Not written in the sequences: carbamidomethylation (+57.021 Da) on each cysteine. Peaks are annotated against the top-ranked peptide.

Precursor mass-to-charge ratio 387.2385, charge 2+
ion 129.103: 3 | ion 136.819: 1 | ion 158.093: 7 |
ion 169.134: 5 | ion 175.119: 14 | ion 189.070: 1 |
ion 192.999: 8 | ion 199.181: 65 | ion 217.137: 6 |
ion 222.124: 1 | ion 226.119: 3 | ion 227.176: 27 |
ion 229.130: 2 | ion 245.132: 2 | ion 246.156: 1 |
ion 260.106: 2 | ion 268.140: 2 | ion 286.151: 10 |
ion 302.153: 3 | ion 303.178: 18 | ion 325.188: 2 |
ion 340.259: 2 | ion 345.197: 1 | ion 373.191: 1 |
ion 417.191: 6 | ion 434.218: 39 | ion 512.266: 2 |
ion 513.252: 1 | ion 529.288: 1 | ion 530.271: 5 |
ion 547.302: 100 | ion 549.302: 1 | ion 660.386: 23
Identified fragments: {"y1-NH3": 158.093, "y1": 175.119, "int(MG)": 189.070, "a2": 199.181, "int(LM-CO)": 217.137, "b2": 227.176, "y2-NH3": 229.130, "int(LM)": 245.132, "y2": 246.156, "int(MGA)": 260.106, "y3-NH3": 286.151, "int(LMG)": 302.153, "y3": 303.178, "b3": 340.259, "int(LMGA)": 373.191, "y4-NH3": 417.191, "y4": 434.218, "y5-NH3": 530.271, "y5": 547.302, "y6": 660.386}
ID: LLLMGAR [firm]
Monoisotopic mass: 772.4629 Da | Precursor mass error: -0.6 ppm | Bonds covered: 6 of 6 | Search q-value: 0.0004 | Protein match: Apolipoprotein B-100 (APOB, P04114) | Taxon: Homo sapiens

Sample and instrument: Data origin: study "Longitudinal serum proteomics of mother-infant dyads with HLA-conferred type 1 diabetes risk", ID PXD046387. The material is from Homo sapiens. Experimental condition: material: serum; clinical group: HLA-conferred type 1 diabetes risk; time: time of delivery. Digestion: trypsin. Instrument: Q Exactive HF; fragmentation: HCD.